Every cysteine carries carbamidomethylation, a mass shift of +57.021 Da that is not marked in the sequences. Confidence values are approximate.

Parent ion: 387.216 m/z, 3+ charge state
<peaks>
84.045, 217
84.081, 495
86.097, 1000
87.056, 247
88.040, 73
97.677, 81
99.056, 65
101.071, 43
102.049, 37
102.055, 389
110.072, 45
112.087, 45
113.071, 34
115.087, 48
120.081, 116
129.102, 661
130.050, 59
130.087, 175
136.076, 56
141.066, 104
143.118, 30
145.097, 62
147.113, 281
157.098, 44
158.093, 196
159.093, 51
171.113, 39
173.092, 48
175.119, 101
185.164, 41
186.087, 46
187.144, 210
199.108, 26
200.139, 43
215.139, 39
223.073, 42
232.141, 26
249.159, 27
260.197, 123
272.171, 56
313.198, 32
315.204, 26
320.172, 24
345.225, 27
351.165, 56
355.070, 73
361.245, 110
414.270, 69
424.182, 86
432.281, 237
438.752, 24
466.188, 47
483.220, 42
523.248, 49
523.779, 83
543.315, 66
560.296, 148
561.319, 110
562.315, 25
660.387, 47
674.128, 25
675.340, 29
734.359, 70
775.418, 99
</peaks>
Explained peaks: y1 +K = 147.113, y2 +L = 260.197, y3 +T = 361.245, y4 +A = 432.281, y5 +E = 561.319, y6 +V = 660.387, y7 +D = 775.418, b2 +NA = 186.087, y1-H2O = 129.102, y1-NH3 = 130.087, y4-H2O = 414.270, y5-H2O = 543.315, b5-NH3 = 483.220, a1 = 87.056, a2 = 158.093, imm E-H2O = 84.045, imm K-NH3 = 84.081, imm L/I = 86.097, imm D = 88.040, imm E = 102.055
Sequences that fit:
1. NAAKDVEATLK, probability 99%
PTMs: none; Molecular formula: C49H86N14O18; Calculated monoisotopic mass: 1158.6245 Da; Matched intensity: 66%; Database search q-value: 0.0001; Organism: Leishmania tarentolae; Measured neutral mass: 1158.626 Da; Stretches of unproven order: N1-A2, A3-K4

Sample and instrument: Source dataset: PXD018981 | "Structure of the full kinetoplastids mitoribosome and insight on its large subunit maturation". Species in the dataset: Leishmania tarentolae and Trypanosoma cruzi cruzi. Digested with trypsin. Spectra were acquired by HCD fragmentation; the instrument was Q Exactive.